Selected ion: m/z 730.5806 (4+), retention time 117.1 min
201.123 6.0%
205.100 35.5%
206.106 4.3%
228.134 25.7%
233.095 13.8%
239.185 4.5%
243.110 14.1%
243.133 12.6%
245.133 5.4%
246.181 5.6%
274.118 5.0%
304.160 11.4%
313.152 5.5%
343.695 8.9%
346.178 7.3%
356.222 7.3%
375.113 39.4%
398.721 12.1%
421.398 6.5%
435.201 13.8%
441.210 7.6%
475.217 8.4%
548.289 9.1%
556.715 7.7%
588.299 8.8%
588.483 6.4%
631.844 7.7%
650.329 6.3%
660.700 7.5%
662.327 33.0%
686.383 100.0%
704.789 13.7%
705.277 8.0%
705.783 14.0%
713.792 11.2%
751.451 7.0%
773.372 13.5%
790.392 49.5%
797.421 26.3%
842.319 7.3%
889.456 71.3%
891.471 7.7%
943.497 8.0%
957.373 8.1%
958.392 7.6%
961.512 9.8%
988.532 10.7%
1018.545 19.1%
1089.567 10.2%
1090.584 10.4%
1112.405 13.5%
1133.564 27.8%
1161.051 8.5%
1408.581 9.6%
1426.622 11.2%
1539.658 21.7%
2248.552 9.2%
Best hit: MGFC(cam)TDREDINSLC(cam)MTVVQNLMER (confidence 0.90)
Chemical formula: C118H195N35O41S5 | Theoretical neutral mass: 2918.2853 Da | Backbone bonds with an ion: 11 of 23 | Source protein: Hydroxymethylglutaryl-CoA synthase, cytoplasmic (HMGCS1, Q01581) | Organism: Homo sapiens | Observed mass: 2918.293 Da | Order taken from the database: M1-D9, I10-S12, C14-M15, E23-R24
Annotation:
201.123 6.0% = ?
205.100 35.5% = ?
206.106 4.3% = ?
228.134 25.7% = ?
233.095 13.8% = ?
239.185 4.5% = ?
243.110 14.1% = ?
243.133 12.6% = ?
245.133 5.4% = ?
246.181 5.6% = ?
274.118 5.0% = ?
304.160 11.4% = y2
313.152 5.5% = ?
343.695 8.9% = ?
346.178 7.3% = ?
356.222 7.3% = ?
375.113 39.4% = ?
398.721 12.1% = ?
421.398 6.5% = ?
435.201 13.8% = y3
441.210 7.6% = ?
475.217 8.4% = ?
548.289 9.1% = y4
556.715 7.7% = b9 2+
588.299 8.8% = ?
588.483 6.4% = ?
631.844 7.7% = ?
650.329 6.3% = ?
660.700 7.5% = ?
662.327 33.0% = y5
686.383 100.0% = ?
704.789 13.7% = b12-H2O 2+
705.277 8.0% = b12-NH3 2+
705.783 14.0% = ?
713.792 11.2% = b12 2+
751.451 7.0% = ?
773.372 13.5% = y6-NH3
790.392 49.5% = y6
797.421 26.3% = ?
842.319 7.3% = ?
889.456 71.3% = y7
891.471 7.7% = ?
943.497 8.0% = ?
957.373 8.1% = b16-H2O 2+
958.392 7.6% = ?
961.512 9.8% = ?
988.532 10.7% = y8
1018.545 19.1% = ?
1089.567 10.2% = y9
1090.584 10.4% = ?
1112.405 13.5% = b9
1133.564 27.8% = ?
1161.051 8.5% = ?
1408.581 9.6% = b12-H2O
1426.622 11.2% = ?
1539.658 21.7% = b13
2248.552 9.2% = ?

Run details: Derived from Homo sapiens. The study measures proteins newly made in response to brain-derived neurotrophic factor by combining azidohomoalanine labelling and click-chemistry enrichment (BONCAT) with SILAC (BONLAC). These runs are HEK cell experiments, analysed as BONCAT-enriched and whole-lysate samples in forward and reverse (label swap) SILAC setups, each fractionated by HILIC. The sample: material: cultured cells; fraction: HILIC fraction 13. Proteins were digested with trypsin. MS/MS fragmentation: HCD.